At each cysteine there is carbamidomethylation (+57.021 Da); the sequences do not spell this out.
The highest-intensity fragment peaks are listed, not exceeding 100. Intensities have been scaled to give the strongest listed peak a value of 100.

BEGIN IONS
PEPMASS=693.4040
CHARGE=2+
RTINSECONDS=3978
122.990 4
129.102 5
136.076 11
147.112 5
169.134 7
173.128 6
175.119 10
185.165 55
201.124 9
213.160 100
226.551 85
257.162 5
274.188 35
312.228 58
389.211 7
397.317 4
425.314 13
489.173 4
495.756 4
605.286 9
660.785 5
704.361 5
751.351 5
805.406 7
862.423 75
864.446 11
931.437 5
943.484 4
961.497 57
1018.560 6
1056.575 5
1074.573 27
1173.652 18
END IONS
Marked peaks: 175.119 [y(1) +R], 274.188 [y(2) +V], 389.211 [y(3) +D], 605.286 [y(5) +TD], 704.361 [y(6) +V], 805.406 [y(7) +T], 862.423 [y(8) +G], 961.497 [y(9) +V], 1074.573 [y(10) +I], 1173.652 [y(11) +V], 213.160 [b(2) +VI], 312.228 [b(3) +V], 425.314 [b(4) +I], 257.162 [y(2)-NH3], 943.484 [y(9)-H2O], 1056.575 [y(10)-H2O], 185.165 [a(2)], 397.317 [a(4)], 173.128 [int. TV-CO], 201.124 [int. TV]
Ranked matches:
- VIVIVGTVTDDVR	0.99
PTMs: none
Monoisotopic mass: 1384.7926 Da
Intensity explained: 76%
Bond coverage: 10 of 12
Order not fixed by the main ion series: V1-I2, T9-D10

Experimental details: The origin of the sample is Fomitopsis pinicola. Proteins were digested with trypsin. Recorded on Orbitrap Exploris 480.